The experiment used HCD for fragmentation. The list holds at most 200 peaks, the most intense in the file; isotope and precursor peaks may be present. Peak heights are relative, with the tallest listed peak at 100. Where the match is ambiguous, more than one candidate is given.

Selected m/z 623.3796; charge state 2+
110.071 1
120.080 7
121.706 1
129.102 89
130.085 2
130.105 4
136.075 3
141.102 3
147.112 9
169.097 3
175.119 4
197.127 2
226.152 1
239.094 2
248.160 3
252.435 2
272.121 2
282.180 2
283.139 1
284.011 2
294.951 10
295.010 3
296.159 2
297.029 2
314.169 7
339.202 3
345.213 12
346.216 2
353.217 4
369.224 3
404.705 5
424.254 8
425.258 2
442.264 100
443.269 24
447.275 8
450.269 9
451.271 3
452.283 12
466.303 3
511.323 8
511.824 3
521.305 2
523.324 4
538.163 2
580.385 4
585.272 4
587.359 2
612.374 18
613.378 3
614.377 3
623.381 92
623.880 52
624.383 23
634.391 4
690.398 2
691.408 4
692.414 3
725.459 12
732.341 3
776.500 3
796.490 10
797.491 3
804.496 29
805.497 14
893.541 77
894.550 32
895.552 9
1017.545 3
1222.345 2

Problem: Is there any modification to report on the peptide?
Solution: Yes, the peptide bears cyclisation to pyroglutamate on the N-terminus.

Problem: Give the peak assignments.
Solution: 147.112 y1 +K | 248.160 y2 +T | 345.213 y3 +P | 442.264 y4 +P | 612.374 y6 +GL | 725.459 y7 +L | 796.490 y8 +A | 893.541 y9 +P | 447.275 y9 2+ | 511.323 y10 2+ +K | 353.217 b3 +(-17.03)-QLK | 450.269 b4 +P | 521.305 b5 +A | 634.391 b6 +L | 691.408 b7 +G | 804.496 b8 +L | 129.102 y1-H2O | 130.085 y1-NH3 | 424.254 y4-H2O | 197.127 a2 | 776.500 a8 | 614.377 p-H2O 2+ | 623.381 p 2+ | 141.102 int PA-CO | 169.097 int PA | 226.152 int KP | 282.180 int PAL | 296.159 int PPT | 339.202 int PALG | 452.283 int PALGL | 130.105 y1-H2O isotope | 346.216 y3 isotope | 425.258 y4-H2O isotope | 443.269 y4 isotope | 451.271 b4 isotope | 511.824 y10 2+ isotope | 613.378 y6 isotope | 623.880 p 2+ isotope | 624.383 p 2+ 2nd isotope | 692.414 b7 isotope | 797.491 y8 isotope | 805.497 b8 isotope | 894.550 y9 isotope | 895.552 y9 2nd isotope

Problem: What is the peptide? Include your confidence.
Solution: (-17.03)-QLKPALGLPPTK (firm, 99%)